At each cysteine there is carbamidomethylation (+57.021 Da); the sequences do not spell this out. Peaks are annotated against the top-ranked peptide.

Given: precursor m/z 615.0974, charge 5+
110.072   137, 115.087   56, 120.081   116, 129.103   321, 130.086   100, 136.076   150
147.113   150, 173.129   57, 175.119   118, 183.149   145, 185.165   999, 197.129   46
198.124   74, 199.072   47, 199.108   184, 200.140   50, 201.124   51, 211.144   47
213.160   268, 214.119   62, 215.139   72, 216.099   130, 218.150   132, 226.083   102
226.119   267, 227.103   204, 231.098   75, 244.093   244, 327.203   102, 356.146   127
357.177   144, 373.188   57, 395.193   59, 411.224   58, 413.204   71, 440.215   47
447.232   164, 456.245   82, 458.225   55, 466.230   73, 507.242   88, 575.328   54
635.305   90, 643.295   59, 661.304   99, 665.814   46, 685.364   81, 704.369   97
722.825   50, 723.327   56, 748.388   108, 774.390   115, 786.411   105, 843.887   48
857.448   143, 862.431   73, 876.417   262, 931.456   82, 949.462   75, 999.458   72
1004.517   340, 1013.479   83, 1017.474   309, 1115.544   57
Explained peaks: 175.119 [y1+ +R]; 447.232 [y4+ +GSQ]; 575.328 [y5+ +K]; 704.369 [y6+ +E]; 876.417 [y8+ +GD]; 1013.479 [y9+ +H]; 507.242 [y9++]; 722.825 [y13++]; 843.887 [y15++ +EI]; 635.305 [b5+]; 748.388 [b6+ +L]; 862.431 [b7+ +N]; 949.462 [b8+ +S]; 373.188 [y3-NH3+]; 931.456 [b8-H2O+]; 466.230 [b8-H2O++]; 356.146 [PEE internal]; 110.072 [imm(H)]; 136.076 [imm(Y)]; 723.327 [y13++ 13C]
Likeliest peptide: KLDDYLNSPLPEEIDTNTHGDEKGSQR
Assignment confidence: fairly confident, 90%
Formula: C129H203N37O50
Monoisotopic mass: 3070.4480 Da
Precursor mass error: +0.9 ppm
Intensity explained: 25%
Cleavages seen: 12 of 26
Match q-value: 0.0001
Source protein: Chloride intracellular channel protein 5 (Clic5, Q8BXK9)
Location: 147-173
Precursor neutral mass: 3070.451 Da

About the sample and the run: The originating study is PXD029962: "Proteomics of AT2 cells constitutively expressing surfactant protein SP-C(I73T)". The sample under study is from Mus musculus. Proteins were subjected to digestion with trypsin. The instrument in this experiment was Q Exactive HF; ions were fragmented by HCD.